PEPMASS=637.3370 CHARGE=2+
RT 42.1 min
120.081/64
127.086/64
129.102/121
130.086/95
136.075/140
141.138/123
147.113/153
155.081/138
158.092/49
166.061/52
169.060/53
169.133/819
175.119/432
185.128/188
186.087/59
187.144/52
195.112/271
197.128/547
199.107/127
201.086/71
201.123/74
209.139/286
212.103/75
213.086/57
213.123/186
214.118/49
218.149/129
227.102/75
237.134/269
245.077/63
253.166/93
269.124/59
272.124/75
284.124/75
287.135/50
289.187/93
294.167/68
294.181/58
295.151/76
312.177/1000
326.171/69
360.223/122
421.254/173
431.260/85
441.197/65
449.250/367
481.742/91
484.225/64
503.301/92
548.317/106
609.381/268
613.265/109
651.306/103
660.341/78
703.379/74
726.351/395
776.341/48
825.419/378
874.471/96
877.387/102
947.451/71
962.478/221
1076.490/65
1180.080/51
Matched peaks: 158.092 (y1-NH3), 175.119 (y1), 185.128 (a2), 195.112 (b2-H2O), 209.139 (internal VH-CO), 213.123 (b2), 237.134 (internal VH), 294.167 (y2-H2O), 294.181 (b3-H2O), 295.151 (y2-NH3), 312.177 (y2), 421.254 (a4), 449.250 (b4), 484.225 (y4), 548.317 (b5), 613.265 (y5), 726.351 (y6), 825.419 (y7)
ID: [Delta:H(2)C(2)]-VSVHVIEGDHR (confidence 0.90)
Calculated mass: 1272.6575 Da
Matched intensity: 46%
Protein's organism: Homo sapiens
Neutral mass: 1272.659 Da

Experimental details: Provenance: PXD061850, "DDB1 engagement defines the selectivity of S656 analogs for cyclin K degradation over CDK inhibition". The sample analysed here came from Homo sapiens. Sample details: strain: OCI-AML5; material: cells. Proteolytic enzyme: trypsin. Spectra from Q Exactive HF, fragmentation method HCD.